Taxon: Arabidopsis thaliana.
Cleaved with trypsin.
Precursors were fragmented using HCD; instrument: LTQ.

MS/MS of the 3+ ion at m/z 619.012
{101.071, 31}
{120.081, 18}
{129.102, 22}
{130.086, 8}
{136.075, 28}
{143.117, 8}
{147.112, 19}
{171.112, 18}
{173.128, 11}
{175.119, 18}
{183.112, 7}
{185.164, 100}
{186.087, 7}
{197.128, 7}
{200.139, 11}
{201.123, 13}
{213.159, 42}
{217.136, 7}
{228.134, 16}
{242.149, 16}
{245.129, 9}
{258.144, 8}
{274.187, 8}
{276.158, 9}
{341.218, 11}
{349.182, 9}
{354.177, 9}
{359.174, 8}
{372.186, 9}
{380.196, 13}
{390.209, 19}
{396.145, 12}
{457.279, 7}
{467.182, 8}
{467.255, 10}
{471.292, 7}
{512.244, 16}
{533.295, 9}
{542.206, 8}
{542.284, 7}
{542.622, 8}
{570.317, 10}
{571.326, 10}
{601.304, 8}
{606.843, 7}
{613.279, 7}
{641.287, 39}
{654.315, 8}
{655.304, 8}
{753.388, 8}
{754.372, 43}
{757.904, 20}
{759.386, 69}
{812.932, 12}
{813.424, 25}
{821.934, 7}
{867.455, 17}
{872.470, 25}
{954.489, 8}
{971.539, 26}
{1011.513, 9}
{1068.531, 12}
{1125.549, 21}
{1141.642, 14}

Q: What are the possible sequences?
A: VLQGSGTAGIVLPEKEEK
Match confidence: almost certain, 99%
Other contenders: none

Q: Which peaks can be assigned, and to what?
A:
185.164 a2
759.386 y6
754.372 b9-NH3
213.159 b2
101.071 Imm-Q
971.539 y8
872.470 y7
813.424 y16-NH3 2+
129.102 y1-H2O
757.904 y15 2+
147.112 y1
171.112 internal GI
867.455 b10-NH3
242.149 internal LQ
1141.642 y10
380.196 y6 2+
812.932 y16-H2O 2+
341.218 b3
571.326 y10 2+
467.255 b5-H2O
276.158 y2
533.295 y4
258.144 y2-H2O
143.117 internal GI-CO
130.086 y1-NH3
753.388 b9-H2O
821.934 y16 2+
186.087 internal QG
613.279 internal PEKEE
606.843 y11 2+

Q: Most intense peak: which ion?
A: The m/z 185.164 peak is a2, meaning the first 2 residues (VL), charge 1+, minus CO.

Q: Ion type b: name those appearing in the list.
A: b2 and b3.